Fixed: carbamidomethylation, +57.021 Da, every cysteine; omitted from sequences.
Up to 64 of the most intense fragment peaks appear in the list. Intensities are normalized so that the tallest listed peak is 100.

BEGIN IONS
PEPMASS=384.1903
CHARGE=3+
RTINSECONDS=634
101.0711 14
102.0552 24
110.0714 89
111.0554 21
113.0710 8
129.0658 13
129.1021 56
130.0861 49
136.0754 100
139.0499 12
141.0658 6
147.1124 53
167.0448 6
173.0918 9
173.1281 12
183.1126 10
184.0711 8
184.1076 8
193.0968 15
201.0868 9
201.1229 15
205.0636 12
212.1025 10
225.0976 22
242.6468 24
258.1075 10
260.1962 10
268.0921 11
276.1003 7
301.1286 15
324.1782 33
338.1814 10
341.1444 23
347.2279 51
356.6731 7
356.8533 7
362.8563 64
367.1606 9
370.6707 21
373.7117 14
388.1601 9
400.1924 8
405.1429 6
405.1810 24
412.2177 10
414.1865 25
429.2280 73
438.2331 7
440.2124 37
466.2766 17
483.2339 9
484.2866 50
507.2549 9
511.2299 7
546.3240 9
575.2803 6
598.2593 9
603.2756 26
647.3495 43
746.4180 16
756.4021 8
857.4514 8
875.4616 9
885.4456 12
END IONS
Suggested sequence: M(ox)GAEVYHSLK
Chance of being right: 0.99
Chemical formula: C50H79N13O16S; Theoretical neutral mass: 1149.5488 Da; Bond coverage: 8 of 9; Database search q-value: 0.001; Observed mass: 1149.549 Da
Identified fragments: 136.0754 [Y immonium], 110.0714 [H immonium], 429.2280 [y7-H2O 2+], 362.8563 [p-CH4SO 3+], 129.1021 [y1-H2O], 147.1124 [y1], 347.2279 [y3], 484.2866 [y4], 130.0861 [y1-NH3], 647.3495 [y5], 440.2124 [b5-CH4SO], 324.1782 [y5 2+], 603.2756 [b6-CH4SO], 242.6468 [y4 2+], 102.0552 [E immonium], 341.1444 [b4-CH4SO], 225.0976 [int. HS], 466.2766 [y4-H2O], 746.4180 [y6], 301.1286 [int. YH], 201.1229 [int. SL], 373.7117 [y6 2+], 101.0711 [int. GA-CO], 129.0658 [int. GA], 173.1281 [int. SL-CO], 205.0636 [b2], 212.1025 [b3-CH4SO], 183.1126 [int. SL-H2O], 258.1075 [int. GAE], 338.1814 [int. HSL], 260.1962 [y2], 201.0868 [int. AE], 173.0918 [int. AE-CO], 388.1601 [int. YHS], 875.4616 [y7], 857.4514 [y7-H2O], 276.1003 [b3], 438.2331 [y7 2+], 405.1429 [b4], 141.0658 [b2-CH4SO]

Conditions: Recorded for this sample: organism: Homo sapiens; material: ancient dental calculus; protein fraction: insoluble (GuHCl). Digestion protease: trypsin.